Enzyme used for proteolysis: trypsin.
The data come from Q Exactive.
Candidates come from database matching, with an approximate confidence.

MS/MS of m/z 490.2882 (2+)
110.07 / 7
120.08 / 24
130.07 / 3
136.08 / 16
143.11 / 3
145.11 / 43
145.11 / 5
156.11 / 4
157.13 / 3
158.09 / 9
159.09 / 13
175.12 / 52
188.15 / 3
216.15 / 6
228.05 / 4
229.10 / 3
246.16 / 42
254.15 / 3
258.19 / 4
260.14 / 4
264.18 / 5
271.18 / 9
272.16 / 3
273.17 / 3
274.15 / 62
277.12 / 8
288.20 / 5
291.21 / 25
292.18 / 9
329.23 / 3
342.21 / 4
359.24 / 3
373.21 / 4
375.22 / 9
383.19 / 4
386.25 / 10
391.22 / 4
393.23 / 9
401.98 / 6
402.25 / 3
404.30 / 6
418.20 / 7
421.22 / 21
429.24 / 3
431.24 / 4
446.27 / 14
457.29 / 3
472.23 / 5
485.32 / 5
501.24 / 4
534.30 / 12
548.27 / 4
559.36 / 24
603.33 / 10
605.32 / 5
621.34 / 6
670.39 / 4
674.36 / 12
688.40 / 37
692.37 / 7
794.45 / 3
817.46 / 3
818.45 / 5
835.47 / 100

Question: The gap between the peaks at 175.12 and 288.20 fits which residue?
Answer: The spacing of 113.08 matches leucine or isoleucine (L/I), whose residue mass is 113.08.

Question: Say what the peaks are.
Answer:
- imm(F), 120.08
- intact tag, 145.11
- y1-NH3, 158.09
- y1, 175.12
- ISA-H2O internal, 254.15
- a1, 264.18
- y2-NH3, 271.18
- ISA internal, 272.16
- y2, 288.20
- b1, 292.18
- y3-NH3, 342.21
- y3, 359.24
- a2, 393.23
- b2, 421.22
- y4-NH3, 429.24
- y4, 446.27
- b3, 534.30
- y5, 559.36
- b4-H2O, 603.33
- b4, 621.34
- y6-H2O, 670.39
- b5-H2O, 674.36
- y6, 688.40
- b5, 692.37

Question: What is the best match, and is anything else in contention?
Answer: (itraq4)-FEISAIR
Reliability: confident
Lower-ranked matches: nothing close